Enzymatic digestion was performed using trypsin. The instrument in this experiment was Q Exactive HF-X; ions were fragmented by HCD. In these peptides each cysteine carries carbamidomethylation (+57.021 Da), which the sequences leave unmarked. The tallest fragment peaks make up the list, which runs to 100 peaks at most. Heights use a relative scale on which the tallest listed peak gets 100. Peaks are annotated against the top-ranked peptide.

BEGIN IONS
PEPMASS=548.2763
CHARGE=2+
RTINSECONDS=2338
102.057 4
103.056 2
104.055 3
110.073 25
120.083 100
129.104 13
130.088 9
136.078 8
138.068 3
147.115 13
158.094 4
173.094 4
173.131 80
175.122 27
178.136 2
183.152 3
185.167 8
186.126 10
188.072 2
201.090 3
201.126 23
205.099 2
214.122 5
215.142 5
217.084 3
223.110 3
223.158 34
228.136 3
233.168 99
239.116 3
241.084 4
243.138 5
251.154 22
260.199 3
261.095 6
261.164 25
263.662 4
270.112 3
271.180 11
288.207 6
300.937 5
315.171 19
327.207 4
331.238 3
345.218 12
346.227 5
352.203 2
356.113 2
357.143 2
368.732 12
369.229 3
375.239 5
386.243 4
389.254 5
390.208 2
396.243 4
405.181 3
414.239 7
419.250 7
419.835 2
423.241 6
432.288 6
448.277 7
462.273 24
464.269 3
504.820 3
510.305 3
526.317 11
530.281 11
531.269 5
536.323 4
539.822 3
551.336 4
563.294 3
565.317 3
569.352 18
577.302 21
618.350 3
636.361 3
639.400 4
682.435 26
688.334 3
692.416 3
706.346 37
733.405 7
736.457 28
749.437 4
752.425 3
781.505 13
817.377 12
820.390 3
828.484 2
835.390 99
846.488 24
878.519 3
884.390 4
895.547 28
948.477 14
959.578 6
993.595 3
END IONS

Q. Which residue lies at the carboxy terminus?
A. Residue: arginine (R).

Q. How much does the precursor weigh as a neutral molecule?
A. Multiplying (m/z − 1.00728) by 2 gives a neutral mass of 1094.538 Da.

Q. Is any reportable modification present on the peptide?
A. None.

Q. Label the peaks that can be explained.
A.
| m/z | ion |
|---|---|
| 175.122 | y1 +R |
| 288.207 | y2 +L |
| 375.239 | y3 +S |
| 462.273 | y4 +S |
| 577.302 | y5 +D |
| 706.346 | y6 +E |
| 835.390 | y7 +E |
| 948.477 | y8 +L |
| 261.164 | b2 +FL |
| 390.208 | b3 +E |
| 158.094 | y1-NH3 |
| 271.180 | y2-NH3 |
| 688.334 | y6-H2O |
| 817.377 | y7-H2O |
| 233.168 | a2 |
| 215.142 | internal-LE-CO |
| 243.138 | internal-LE |
| 102.057 | imm(E) |
| 120.083 | imm(F) |

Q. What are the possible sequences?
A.
* FLEEDSSLR (confidence 0.99)
Another precursor seems to contribute: SLNVIHTALK/2 at m/z 548.34, with y1 147.115, b2 201.126, y2 260.199, b3 315.171, y3 331.238, b4 414.239, y4 432.288, y5 569.352, y6 682.435, y7 781.505, y8 895.547